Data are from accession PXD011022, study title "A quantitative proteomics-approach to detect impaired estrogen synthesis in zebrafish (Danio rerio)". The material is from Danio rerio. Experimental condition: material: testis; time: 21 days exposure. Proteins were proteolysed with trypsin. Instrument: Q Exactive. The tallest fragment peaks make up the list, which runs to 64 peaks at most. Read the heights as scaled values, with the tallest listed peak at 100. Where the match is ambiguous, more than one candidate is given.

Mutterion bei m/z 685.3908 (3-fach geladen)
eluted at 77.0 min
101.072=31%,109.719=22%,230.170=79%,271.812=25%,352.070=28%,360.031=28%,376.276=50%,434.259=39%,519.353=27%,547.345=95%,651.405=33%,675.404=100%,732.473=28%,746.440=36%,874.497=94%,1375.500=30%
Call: (tmt)-FGIQAQLVTTDFQK(tmt)
Confidence: 0.99
Close rivals: none in contention
Modified residues: a TMT 6/10/11-plex tag on the N-terminus and a TMT 6/10/11-plex tag on K14
Molecular formula: C89[13C]8H154N20[15N]2O26
Backbone bonds with an ion: 7 of 13
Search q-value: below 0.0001
Protein match: Proteasome subunit beta (psmb3, Q7ZUJ8)
Species: Danio rerio
Interpreted peaks:
b(4) 675.404
b(3) 547.345
b(6) 874.497
whole tag 230.170
y(1) 376.276
b(2) 434.259
b(5) 746.440
y(3) 651.405
immonium Q 101.072
a(3) 519.353